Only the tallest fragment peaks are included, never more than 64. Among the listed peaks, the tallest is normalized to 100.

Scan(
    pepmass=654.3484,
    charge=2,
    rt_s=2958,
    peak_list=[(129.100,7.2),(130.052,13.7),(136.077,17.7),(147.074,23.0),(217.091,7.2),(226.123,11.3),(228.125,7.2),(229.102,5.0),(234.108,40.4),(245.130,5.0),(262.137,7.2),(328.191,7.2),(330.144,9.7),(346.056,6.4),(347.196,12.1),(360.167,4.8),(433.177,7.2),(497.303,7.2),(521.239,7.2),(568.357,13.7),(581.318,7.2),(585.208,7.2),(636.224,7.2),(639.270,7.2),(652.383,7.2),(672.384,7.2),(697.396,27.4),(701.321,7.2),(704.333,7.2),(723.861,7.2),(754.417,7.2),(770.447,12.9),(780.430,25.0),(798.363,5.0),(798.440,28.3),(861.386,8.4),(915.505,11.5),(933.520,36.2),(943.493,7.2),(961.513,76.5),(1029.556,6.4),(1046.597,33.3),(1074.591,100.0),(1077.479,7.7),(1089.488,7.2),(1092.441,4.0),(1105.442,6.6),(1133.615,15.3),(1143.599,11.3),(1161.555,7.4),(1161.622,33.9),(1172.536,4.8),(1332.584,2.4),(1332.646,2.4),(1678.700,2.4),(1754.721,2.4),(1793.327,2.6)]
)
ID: RVQLAETYLSQ (high, 99%)
Share of listed intensity explained: 62%
Backbone bonds with an ion: 6 of 10
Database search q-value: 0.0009
Precursor neutral mass: 1306.682 Da
Labelled peaks:
y1-NH3 130.052
imm Y 136.077
y1 147.074
y2 234.108
y3 347.196
b5 568.357
b10 2+ 581.318
b6 697.396
a7 770.447
b7-H2O 780.430
b7 798.440
b8-H2O 943.493
b8 961.513
a9 1046.597
b9 1074.591
b10-H2O 1143.599
b10 1161.622

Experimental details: Sample species: Arabidopsis thaliana. The enzyme used for digestion was trypsin. Spectra from TripleTOF 5600.